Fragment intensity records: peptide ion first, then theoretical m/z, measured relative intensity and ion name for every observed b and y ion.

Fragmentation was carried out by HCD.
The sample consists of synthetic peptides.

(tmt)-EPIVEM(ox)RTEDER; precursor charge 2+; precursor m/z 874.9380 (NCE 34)
mass=175.119, height=19 [y1]
mass=304.162, height=100 [y2]
mass=359.213, height=30 [b1]
mass=419.188, height=7 [y3]
mass=456.266, height=2 [b2]
mass=569.350, height=3 [b3]
mass=649.279, height=3 [y5]
mass=668.418, height=4 [b4]
mass=695.835, height=7 [y11²⁺]
mass=723.361, height=2 [b10²⁺]
mass=787.882, height=3 [b11²⁺]
mass=1445.714, height=5 [b10]

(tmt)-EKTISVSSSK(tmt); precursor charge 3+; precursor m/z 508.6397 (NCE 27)
mass=275.674, height=2 [y3²⁺]
mass=294.681, height=2 [b3²⁺]
mass=319.190, height=3 [y4²⁺]
mass=351.223, height=10 [b4²⁺]
mass=359.213, height=2 [b1]
mass=368.724, height=3 [y5²⁺]
mass=376.276, height=49 [y1]
mass=394.739, height=11 [b5²⁺]
mass=444.274, height=27 [b6²⁺]
mass=463.308, height=42 [y2]
mass=487.308, height=15 [b2]
mass=487.790, height=14 [b7²⁺]
mass=531.306, height=7 [b8²⁺]
mass=550.340, height=60 [y3]
mass=574.822, height=6 [b9²⁺]
mass=588.355, height=7 [b3]
mass=637.372, height=100 [y4]
mass=701.440, height=11 [b4]
mass=736.440, height=10 [y5]
mass=788.472, height=9 [b5]
mass=823.472, height=8 [y6]
mass=887.540, height=4 [b6]

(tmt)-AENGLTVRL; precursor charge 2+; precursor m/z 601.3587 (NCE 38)
mass=132.102, height=7 [y1]
mass=288.203, height=18 [y2]
mass=301.207, height=42 [b1]
mass=387.271, height=15 [y3]
mass=430.250, height=51 [b2]
mass=488.319, height=8 [y4]
mass=535.811, height=100 [b8²⁺]
mass=658.425, height=20 [y6]
mass=714.398, height=92 [b5]
mass=772.468, height=47 [y7]
mass=815.446, height=97 [b6]
mass=901.510, height=36 [y8]
mass=914.514, height=32 [b7]

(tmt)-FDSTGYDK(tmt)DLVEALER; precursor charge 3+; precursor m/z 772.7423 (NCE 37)
mass=175.119, height=71 [y1]
mass=304.162, height=6 [y2]
mass=377.239, height=16 [b1]
mass=417.246, height=4 [y3]
mass=488.283, height=39 [y4]
mass=492.266, height=57 [b2]
mass=579.298, height=10 [b3]
mass=617.325, height=10 [y5]
mass=651.385, height=100 [y9²⁺]
mass=680.345, height=8 [b4]
mass=686.861, height=8 [b8²⁺]
mass=708.898, height=8 [y10²⁺]
mass=716.394, height=8 [y6]
mass=737.367, height=10 [b5]
mass=744.375, height=92 [b9²⁺]
mass=790.430, height=4 [y11²⁺]
mass=800.917, height=33 [b10²⁺]
mass=818.941, height=12 [y12²⁺]
mass=829.478, height=55 [y7]
mass=850.451, height=31 [b11²⁺]
mass=869.465, height=6 [y13²⁺]
mass=900.430, height=6 [b6]
mass=912.981, height=55 [y14²⁺]
mass=914.972, height=61 [b12²⁺]
mass=944.505, height=10 [y8]
mass=950.491, height=45 [b13²⁺]
mass=970.494, height=20 [y15²⁺]
mass=1007.033, height=14 [b14²⁺]
mass=1015.457, height=41 [b7]
mass=1071.554, height=39 [b15²⁺]
mass=1301.763, height=2 [y9]

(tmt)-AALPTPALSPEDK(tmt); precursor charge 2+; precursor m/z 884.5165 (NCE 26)
mass=301.207, height=10 [b1]
mass=372.244, height=29 [b2]
mass=376.276, height=32 [y1]
mass=485.328, height=100 [b3]
mass=491.303, height=6 [y2]
mass=543.306, height=5 [y8²⁺]
mass=582.381, height=2 [b4]
mass=642.356, height=5 [y10²⁺]
mass=683.429, height=19 [b5]
mass=698.898, height=4 [y11²⁺]
mass=717.398, height=19 [y4]
mass=804.430, height=12 [y5]
mass=851.519, height=3 [b7]
mass=917.514, height=3 [y6]
mass=964.603, height=5 [b8]
mass=1051.635, height=5 [b9]
mass=1085.604, height=15 [y8]
mass=1186.652, height=2 [y9]
mass=1277.730, height=1 [b11]
mass=1283.704, height=40 [y10]
mass=1392.757, height=7 [b12]
mass=1396.788, height=3 [y11]
mass=1467.826, height=3 [y12]

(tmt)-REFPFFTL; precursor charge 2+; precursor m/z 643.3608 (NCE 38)
mass=132.102, height=14 [y1]
mass=233.150, height=56 [y2]
mass=380.218, height=57 [y3]
mass=386.271, height=11 [b1]
mass=453.755, height=100 [b5²⁺]
mass=515.314, height=12 [b2]
mass=527.286, height=75 [y4]
mass=577.813, height=31 [b7²⁺]
mass=624.339, height=6 [y5]
mass=662.382, height=15 [b3]
mass=759.435, height=3 [b4]
mass=771.408, height=2 [y6]
mass=906.503, height=41 [b5]
mass=1053.572, height=15 [b6]
mass=1154.620, height=3 [b7]

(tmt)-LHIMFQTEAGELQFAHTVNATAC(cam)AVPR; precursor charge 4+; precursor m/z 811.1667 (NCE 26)
mass=272.172, height=18 [y2]
mass=297.202, height=27 [b3²⁺]
mass=362.723, height=27 [b4²⁺]
mass=371.240, height=9 [y3]
mass=436.257, height=27 [b5²⁺]
mass=480.313, height=18 [b2]
mass=500.286, height=86 [b6²⁺]
mass=550.810, height=27 [b7²⁺]
mass=593.397, height=23 [b3]
mass=602.308, height=14 [y5]
mass=615.331, height=64 [b8²⁺]
mass=648.828, height=9 [y12²⁺]
mass=650.850, height=68 [b9²⁺]
mass=673.345, height=18 [y6]
mass=679.360, height=9 [b10²⁺]
mass=684.346, height=9 [y13²⁺]
mass=724.438, height=36 [b4]
mass=743.882, height=27 [b11²⁺]
mass=757.880, height=14 [y14²⁺]
mass=800.424, height=14 [b12²⁺]
mass=821.910, height=14 [y15²⁺]
mass=823.425, height=18 [b20³⁺]
mass=845.430, height=14 [y8]
mass=857.107, height=9 [b21³⁺]
mass=864.453, height=9 [b13²⁺]
mass=871.506, height=23 [b5]
mass=878.452, height=27 [y16²⁺]
mass=942.973, height=14 [y17²⁺]
mass=959.473, height=23 [y9]
mass=971.484, height=100 [y18²⁺]
mass=1007.002, height=77 [y19²⁺]
mass=1058.541, height=9 [y10]
mass=1071.523, height=36 [y20²⁺]
mass=1122.047, height=64 [y21²⁺]
mass=1159.589, height=9 [y11]